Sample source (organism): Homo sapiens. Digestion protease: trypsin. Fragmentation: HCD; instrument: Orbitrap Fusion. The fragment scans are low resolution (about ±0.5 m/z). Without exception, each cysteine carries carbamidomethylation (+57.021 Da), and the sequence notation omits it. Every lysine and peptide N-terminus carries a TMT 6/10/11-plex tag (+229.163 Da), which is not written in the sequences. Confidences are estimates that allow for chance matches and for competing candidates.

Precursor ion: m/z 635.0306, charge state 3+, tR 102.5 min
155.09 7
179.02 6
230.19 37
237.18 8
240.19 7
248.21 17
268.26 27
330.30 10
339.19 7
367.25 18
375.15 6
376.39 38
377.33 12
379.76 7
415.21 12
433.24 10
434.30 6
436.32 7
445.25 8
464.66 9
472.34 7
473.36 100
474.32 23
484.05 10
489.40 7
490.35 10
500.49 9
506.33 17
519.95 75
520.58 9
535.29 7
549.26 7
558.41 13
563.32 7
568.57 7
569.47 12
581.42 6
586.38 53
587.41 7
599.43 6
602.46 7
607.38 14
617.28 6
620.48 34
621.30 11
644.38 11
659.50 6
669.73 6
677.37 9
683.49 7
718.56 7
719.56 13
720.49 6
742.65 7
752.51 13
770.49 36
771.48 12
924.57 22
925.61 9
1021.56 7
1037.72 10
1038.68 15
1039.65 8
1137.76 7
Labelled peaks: y1 +K 376.39 | y3 +FP 620.48 | y4 +V 719.56 | y6^2 +LM[+15.9949] 490.35 | y10^2 659.50 | b3 +DQI 586.38 | b4 +P 683.49 | b5 +S 770.49 | b7 +PG 924.57 | b8 +L 1037.72 | b3-NH3 569.47 | b5-H2O 752.51 | a2 445.25 | a3 558.41 | y2^2 or b2^2 237.18 | y2 or b2 473.36 | y1+i 377.33 | b3+i 587.41 | y3+i 621.30 | y4+i 720.49 | b5+i 771.48 | b7+i 925.61
Candidates, best first:
* DQIPSPGLM[+15.9949]VFPK, probability 99%
Calculated monoisotopic mass: 1902.0691 Da | Precursor mass error: +0.5 ppm | Explained intensity: 47% | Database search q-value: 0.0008 | From protein: Sodium/potassium-transporting ATPase subunit beta-3 (ATP1B3, P54709) | Measured neutral mass: 1902.070 Da